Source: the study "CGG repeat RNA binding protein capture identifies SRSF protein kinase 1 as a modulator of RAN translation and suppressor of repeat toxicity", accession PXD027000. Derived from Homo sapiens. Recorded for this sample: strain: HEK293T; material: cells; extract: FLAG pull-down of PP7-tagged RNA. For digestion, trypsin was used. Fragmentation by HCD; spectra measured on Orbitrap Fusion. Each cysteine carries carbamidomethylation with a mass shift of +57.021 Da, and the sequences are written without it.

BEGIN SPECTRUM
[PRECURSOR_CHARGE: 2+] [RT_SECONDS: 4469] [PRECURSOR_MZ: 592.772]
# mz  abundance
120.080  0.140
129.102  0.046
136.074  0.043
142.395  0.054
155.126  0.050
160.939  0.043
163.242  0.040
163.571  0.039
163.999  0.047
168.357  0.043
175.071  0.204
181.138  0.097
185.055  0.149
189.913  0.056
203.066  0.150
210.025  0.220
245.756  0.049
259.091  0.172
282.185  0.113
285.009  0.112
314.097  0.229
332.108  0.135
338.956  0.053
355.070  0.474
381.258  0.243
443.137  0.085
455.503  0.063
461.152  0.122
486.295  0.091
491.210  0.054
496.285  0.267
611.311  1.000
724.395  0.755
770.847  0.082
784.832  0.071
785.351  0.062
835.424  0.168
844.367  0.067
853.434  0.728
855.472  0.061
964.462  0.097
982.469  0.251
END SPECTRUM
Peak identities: 181.14 (y1); 282.19 (y2); 381.26 (y3); 496.29 (y4); 611.31 (y5); 724.40 (y6); 853.43 (y7); 982.47 (y8); 203.07 (b2); 332.11 (b3); 461.15 (b4); 835.42 (y7-H2O); 964.46 (y8-H2O); 185.06 (b2-H2O); 314.10 (b3-H2O); 443.14 (b4-H2O); 175.07 (a2); 259.09 (internal-EE)
Ranking:
#1 DSEEIDDVTR[Label:13C(6)] [99%]
Chemical formula: C40[13C]6H75N13O23
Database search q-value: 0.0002
Source protein: RNA-binding motif protein, X-linked 2 (RBMX2, Q9Y388)
Measured neutral mass: 1183.529 Da
Stretches of unproven order: D1-S2